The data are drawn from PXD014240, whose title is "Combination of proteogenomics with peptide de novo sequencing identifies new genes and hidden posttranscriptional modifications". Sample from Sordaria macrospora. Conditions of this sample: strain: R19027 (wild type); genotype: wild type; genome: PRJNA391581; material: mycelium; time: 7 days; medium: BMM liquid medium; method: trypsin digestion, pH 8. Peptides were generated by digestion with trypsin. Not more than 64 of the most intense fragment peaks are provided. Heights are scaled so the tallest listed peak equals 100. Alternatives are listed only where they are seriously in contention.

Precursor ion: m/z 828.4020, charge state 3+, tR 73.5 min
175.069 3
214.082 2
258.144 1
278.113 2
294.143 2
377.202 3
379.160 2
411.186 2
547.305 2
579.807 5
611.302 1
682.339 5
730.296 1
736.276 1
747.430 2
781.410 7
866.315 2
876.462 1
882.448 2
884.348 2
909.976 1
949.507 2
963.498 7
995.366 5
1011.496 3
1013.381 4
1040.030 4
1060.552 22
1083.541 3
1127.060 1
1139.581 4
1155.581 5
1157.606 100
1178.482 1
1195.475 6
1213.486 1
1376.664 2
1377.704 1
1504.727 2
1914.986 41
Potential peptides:
1) GGYTGEDGFEISIPPSETVAVTEK - 0.99
Chemical formula: C109H167N25O41
Calculated monoisotopic mass: 2482.1751 Da
Error: +3.6 ppm
Share of listed intensity explained: 65%
Cleavages seen: 12 of 23
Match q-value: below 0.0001
Source protein: Aminomethyltransferase (SMACR_04291, A0A8S9A1M3)
Location: 274-297
Precursor neutral mass: 2482.184 Da
Order not shown by the fragments: G1-Y3, G5-F9, I11-S12, T18-V19, A20-V21, T22-K24
Peak annotations: 258.14 y2-18 | 278.11 b3 | 377.20 y3 | 379.16 b4 | 411.19 internal PPSE | 547.31 y5 | 611.30 internal PPSETV | 747.43 y7 | 866.32 b9-18 | 876.46 y8 | 884.35 b9 | 963.50 y9 | 995.37 b10-18 | 1013.38 b10 | 1060.55 y10 | 1139.58 y11-18 | 1157.61 y11 | 1195.48 b12-18 | 1213.49 b12